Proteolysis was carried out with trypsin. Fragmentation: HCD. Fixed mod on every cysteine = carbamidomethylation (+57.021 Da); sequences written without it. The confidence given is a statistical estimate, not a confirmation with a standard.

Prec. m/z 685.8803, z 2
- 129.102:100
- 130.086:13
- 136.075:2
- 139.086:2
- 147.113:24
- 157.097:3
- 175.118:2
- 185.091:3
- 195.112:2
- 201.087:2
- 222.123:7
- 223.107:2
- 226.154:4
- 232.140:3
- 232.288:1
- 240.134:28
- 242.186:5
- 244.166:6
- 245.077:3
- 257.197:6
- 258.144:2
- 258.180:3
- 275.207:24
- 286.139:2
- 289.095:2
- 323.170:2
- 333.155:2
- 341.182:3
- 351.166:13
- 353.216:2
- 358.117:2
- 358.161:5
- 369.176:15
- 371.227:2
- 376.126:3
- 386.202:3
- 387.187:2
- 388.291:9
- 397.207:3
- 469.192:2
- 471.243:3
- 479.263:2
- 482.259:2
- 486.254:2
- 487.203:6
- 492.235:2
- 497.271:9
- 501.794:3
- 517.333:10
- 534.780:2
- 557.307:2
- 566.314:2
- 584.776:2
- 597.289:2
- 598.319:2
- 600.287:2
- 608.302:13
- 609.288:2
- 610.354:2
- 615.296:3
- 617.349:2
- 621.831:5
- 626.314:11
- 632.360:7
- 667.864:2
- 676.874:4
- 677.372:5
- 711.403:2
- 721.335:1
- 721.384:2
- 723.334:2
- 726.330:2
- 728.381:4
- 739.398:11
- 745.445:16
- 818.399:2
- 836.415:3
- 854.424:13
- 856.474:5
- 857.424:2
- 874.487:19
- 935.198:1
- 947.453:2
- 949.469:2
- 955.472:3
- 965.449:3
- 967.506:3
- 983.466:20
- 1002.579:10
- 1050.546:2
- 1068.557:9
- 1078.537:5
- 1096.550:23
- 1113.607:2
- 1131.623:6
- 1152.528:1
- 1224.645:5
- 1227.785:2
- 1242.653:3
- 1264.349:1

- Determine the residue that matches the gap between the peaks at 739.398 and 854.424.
  Difference 115.026, in line with aspartate (D) (residue mass 115.027).

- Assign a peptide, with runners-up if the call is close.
  [Gln->pyro-Glu]-QKEKELDELKK
Match probability: 99%
Close rivals: none

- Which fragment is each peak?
  y1-H2O: 129.102
y1-NH3: 130.086
y1: 147.113
b2-H2O: 222.123
b2-NH3: 223.107
b2: 240.134
internal-LK: 242.186
internal-DE: 245.077
y2-H2O: 257.197
internal-KE: 258.144
y2-NH3: 258.180
y2: 275.207
a3: 341.182
b3-H2O: 351.166
internal-KEL-H2O: 353.216
internal-ELD: 358.161
b3: 369.176
internal-KEL: 371.227
internal-EKE: 387.187
y3: 388.291
internal-LDEL: 471.243
b4-H2O: 479.263
internal-KELD: 486.254
internal-ELDE: 487.203
b8(2+): 492.235
b4: 497.271
y8(2+): 501.794
y4: 517.333
y9-H2O(2+): 557.307
y9(2+): 566.314
a5: 598.319
b5-H2O: 608.302
b5-NH3: 609.288
b5: 626.314
y5: 632.360
prec-H2O(2+): 676.874
prec-NH3(2+): 677.372
a6: 711.403
b6-H2O: 721.384
b6: 739.398
y6: 745.445
b7-H2O: 836.415
b7: 854.424
y7-H2O: 856.474
y7: 874.487
a8: 955.472
b8-H2O: 965.449
b8: 983.466
y8: 1002.579
a9: 1068.557
b9-H2O: 1078.537
b9: 1096.550
y9-H2O: 1113.607
y9: 1131.623
b10: 1224.645

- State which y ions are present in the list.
  y1, y2, y3, y4, y5, y6, y7, y8 and y9.

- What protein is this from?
  Sodium/potassium-transporting ATPase subunit alpha-2 (ATP1A2, P50993), residues 25 to 35.